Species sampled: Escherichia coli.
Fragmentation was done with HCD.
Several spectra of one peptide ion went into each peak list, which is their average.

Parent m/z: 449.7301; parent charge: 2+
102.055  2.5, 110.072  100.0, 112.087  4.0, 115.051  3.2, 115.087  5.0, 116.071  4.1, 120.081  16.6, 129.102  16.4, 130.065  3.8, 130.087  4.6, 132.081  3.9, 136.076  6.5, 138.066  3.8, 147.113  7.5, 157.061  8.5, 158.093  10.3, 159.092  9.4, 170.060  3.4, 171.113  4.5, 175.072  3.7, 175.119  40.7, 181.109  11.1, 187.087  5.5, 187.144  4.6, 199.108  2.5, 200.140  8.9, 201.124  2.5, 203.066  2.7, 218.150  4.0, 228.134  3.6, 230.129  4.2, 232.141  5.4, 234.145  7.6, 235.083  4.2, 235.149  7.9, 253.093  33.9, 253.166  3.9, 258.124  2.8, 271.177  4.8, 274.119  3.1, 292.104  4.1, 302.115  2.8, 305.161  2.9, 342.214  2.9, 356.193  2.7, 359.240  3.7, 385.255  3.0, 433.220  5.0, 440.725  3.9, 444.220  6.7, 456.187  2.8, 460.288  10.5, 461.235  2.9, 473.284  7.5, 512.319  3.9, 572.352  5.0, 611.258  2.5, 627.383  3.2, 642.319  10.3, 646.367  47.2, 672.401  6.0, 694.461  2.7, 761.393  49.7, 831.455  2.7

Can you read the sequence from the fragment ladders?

In neutral form, the 2+ precursor at m/z 449.7301 has a mass of 897.446 Da.

y-ion series, C-terminus onward, starting at 19.018 (water plus a proton):
y1 175.119: +156.101 = R
y3 359.240: +184.121 = tentatively A + L/I, order unknown
y4 460.288: +101.048 = T
y5 646.367: +186.079 = W
y6 761.393: +115.026 = D
Delta (MH+ - last y): 137.06 = H

We read the b series from the N-terminus, starting from a proton (1.007):
b2 253.093: +252.086 = tentatively D + H, order unknown
b ion 611.258: +358.165 = a gap, left open
From the final b ion to the full peptide (MH+, water subtracted): 269.18 = tentatively L/I + R, order unknown

b 611.258 plus y 359.240 differs from the neutral mass plus two protons by 71.04 = A
b 611.258 plus y 175.119 differs from the neutral mass plus two protons by 113.08 = L/I

The match is the peptide HDWTALR. Its calculated mass is 897.446 Da. The masses do not tell L from I, so that choice is not read from the ladders.

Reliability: firm, 99%
Ion assignments: [(175.119, "y1"), (359.240, "y3"), (460.288, "y4"), (646.367, "y5"), (761.393, "y6"), (253.093, "b2"), (611.258, "b5"), (158.093, "y1-NH3"), (271.177, "y2-NH3"), (342.214, "y3-NH3"), (235.083, "b2-H2O"), (440.725, "parent-H2O 2+"), (274.119, "internal DW-CO"), (302.115, "internal DW"), (110.072, "imm. H"), (112.087, "imm. R-NH3"), (159.092, "imm. W")]